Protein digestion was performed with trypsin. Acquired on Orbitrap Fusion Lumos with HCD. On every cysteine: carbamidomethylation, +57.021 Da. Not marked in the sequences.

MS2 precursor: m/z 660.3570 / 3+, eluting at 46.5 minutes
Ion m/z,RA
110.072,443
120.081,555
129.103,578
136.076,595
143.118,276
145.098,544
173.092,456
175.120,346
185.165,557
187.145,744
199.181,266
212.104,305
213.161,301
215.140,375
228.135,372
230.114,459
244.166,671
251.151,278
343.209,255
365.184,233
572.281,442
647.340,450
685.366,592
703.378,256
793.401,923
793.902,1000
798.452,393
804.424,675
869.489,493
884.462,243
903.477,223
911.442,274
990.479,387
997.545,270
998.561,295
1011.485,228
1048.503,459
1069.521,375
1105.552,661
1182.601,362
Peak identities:
175.12: y1
343.21: y3
572.28: y5
685.37: y6
798.45: y7
869.49: y8
997.55: y9
213.16: b2
185.17: a2
Peptide: VLDSKNPEVQALLNDAPR (fairly high)
PTMs: none; Mass error: +0.4 ppm; Cleavages seen: 8 of 17; Precursor neutral mass: 1978.049 Da; Stretches of unproven order: V1-L2, D3-V9, N14-D15, A16-P17